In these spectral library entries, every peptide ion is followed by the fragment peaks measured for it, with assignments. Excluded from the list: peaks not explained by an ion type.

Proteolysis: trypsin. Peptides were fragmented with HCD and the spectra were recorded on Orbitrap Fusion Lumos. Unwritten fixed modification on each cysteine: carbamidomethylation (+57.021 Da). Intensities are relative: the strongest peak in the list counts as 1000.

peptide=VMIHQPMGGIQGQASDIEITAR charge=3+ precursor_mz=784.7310
904.476,1000 y8|975.513,818 y9|1160.593,584 y11|951.457,493 b9|1064.541,491 b10|609.320,442 b5|589.332,369 y5|817.444,330 y7|702.417,287 y6|347.205,244 y3|
460.290,203 y4|1192.599,192 b11|186.088,158 internal QG|1103.572,151 y10|635.826,147 y12-H2O 2+|596.804,142 b11 2+|837.413,140 b7|724.863,137 b14 2+|625.315,113 b12 2+|314.147,109 internal QGQ|
1143.569,103 y11-NH3|175.120,93 y1|1288.651,93 y12|689.344,91 b13 2+|481.261,91 b4|476.232,89 b9 2+|203.122,85 a2|532.775,79 b10 2+|543.285,78 y10-H2O 2+|894.435,78 b8|
1249.621,76 b12|1036.541,73 a10|1271.626,73 y12-NH3|246.157,68 y2|231.117,62 b2|584.289,60 internal PMGGIQ|266.126,59 internal HQ|644.830,58 y12 2+|257.125,56 internal GQA|242.151,50 internal IQ|
1086.549,49 y10-NH3|716.356,44 b14-NH3 2+|356.194,43 internal GGIQ|957.502,43 y9-H2O|872.441,41 y17 2+
Assignment confidence: 99%